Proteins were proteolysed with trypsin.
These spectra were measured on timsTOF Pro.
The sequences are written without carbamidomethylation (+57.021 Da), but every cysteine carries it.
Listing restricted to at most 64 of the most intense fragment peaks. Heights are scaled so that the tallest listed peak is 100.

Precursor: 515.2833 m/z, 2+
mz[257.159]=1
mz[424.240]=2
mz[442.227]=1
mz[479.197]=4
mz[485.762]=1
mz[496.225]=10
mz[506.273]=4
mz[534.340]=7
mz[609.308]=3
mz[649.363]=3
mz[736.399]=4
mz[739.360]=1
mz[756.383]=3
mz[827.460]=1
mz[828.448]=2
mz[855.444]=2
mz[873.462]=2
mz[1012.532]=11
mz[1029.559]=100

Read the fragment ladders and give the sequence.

Neutral mass 1028.552 Da (precursor m/z 515.2833, 2+).

y ions: C-terminus first, starting mass water plus a proton (19.018):
y? 534.340: +515.322 = a gap, not read here
y? 649.363: +115.023 = D
y? 736.399: +87.036 = S
y? 873.462: +137.063 = H
Subtract the last y ion from the whole peptide (MH+): 156.10 = R

From a start of one proton (1.007), the b ions read from the N-terminal end:
b? 496.225: +495.218 = a gap, not read here
b? 609.308: +113.083 = L/I
b? 756.383: +147.075 = F
b? 855.444: +99.061 = V
Difference between MH+ less water and the last b ion: 156.10 = R

It matches RHSDLFVR, which is 1028.552 Da by calculation. Caveat: nothing in these steps tells L from I.

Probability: 0.99
Peak annotations:
257.16 y2-NH3
479.20 b4-NH3
496.23 b4
506.27 p-H2O++
534.34 y4
609.31 b5
649.36 y5
736.40 y6
739.36 b6-NH3
756.38 b6
855.44 b7
873.46 y7
1029.56 p